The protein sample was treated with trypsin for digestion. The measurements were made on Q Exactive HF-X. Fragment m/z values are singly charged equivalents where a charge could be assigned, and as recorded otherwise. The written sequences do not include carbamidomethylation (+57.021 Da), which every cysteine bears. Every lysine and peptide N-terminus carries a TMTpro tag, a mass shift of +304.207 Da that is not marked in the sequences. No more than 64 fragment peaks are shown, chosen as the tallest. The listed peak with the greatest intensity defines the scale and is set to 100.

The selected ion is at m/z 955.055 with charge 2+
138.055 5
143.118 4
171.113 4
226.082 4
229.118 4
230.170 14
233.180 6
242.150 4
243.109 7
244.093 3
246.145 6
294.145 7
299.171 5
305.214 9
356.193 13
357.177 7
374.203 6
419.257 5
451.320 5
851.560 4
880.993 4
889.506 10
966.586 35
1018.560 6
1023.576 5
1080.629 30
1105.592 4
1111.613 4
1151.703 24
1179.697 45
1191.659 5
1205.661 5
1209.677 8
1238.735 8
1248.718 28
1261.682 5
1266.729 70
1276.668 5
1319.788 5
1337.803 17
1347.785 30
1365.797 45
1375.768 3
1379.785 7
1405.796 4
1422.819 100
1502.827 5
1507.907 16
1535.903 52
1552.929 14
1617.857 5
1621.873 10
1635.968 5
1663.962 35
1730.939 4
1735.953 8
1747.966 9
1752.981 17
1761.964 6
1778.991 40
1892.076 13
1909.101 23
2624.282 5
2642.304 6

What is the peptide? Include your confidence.
NKDNVSVGLQNL (prob. 99%)

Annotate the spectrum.
* 143.118 = internal GL-CO
* 171.113 = internal GL
* 229.118 = y2-NH3
* 242.150 = internal LQ
* 243.109 = internal QN
* 246.145 = y2
* 299.171 = internal GLQ
* 305.214 = cleaved tag
* 356.193 = y3-H2O
* 357.177 = y3-NH3
* 374.203 = y3
* 419.257 = b1
* 851.560 = b2
* 880.993 = b11-NH3^2
* 889.506 = b11^2
* 966.586 = b3
* 1080.629 = b4
* 1151.703 = a5
* 1179.697 = b5
* 1238.735 = a6
* 1248.718 = b6-H2O
* 1266.729 = b6
* 1337.803 = a7
* 1347.785 = b7-H2O
* 1365.797 = b7
* 1405.796 = b8-NH3
* 1422.819 = b8
* 1507.907 = a9
* 1535.903 = b9
* 1635.968 = a10
* 1663.962 = b10
* 1909.101 = prec

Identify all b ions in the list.
b1, b2, b3, b4, b5, b6, b7, b8, b9, b10 and b11.

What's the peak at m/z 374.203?
m/z 374.203 corresponds to y3, i.e. the last 3 residues (QNL), charge 1+.

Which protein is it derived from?
Acyl-coenzyme A thioesterase 11 (ACOT11, A0A9F2QW53), residues 547 to 558.

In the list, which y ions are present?
y2 and y3.